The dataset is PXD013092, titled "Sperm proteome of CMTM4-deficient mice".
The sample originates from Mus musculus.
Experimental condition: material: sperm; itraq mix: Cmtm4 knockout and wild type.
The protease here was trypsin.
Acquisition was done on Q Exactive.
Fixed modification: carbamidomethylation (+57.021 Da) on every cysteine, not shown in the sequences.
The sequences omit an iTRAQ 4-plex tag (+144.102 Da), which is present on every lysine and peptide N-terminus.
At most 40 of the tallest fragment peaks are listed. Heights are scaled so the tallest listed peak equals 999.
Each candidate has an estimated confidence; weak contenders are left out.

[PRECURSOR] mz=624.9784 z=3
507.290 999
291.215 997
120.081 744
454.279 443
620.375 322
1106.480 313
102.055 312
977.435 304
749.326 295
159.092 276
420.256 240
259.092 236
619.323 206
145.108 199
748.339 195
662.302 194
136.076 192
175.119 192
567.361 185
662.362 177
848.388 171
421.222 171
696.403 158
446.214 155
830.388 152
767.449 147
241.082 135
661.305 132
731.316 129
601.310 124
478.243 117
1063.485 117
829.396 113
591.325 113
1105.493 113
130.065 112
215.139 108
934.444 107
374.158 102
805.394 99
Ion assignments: 507.290 y3, 291.215 y1, 120.081 imm(F), 620.375 y4, 1106.480 b8, 102.055 imm(E), 977.435 b7, 749.326 b5, 159.092 imm(W), 420.256 y2, 259.092 int EE, 145.108 whole tag, 662.302 b4, 848.388 b6, 446.214 b2, 830.388 b6-H2O, 767.449 y5, 241.082 int EE-H2O, 731.316 b5-H2O
Peptide call: WN[Deamidated]TDSVEEFLSEK, probability 0.85
Elemental formula: C78[13C]6H125N17[15N]2O29
Calculated monoisotopic mass: 1871.9033 Da
Share of listed intensity explained: 66%
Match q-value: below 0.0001
Observed mass: 1871.913 Da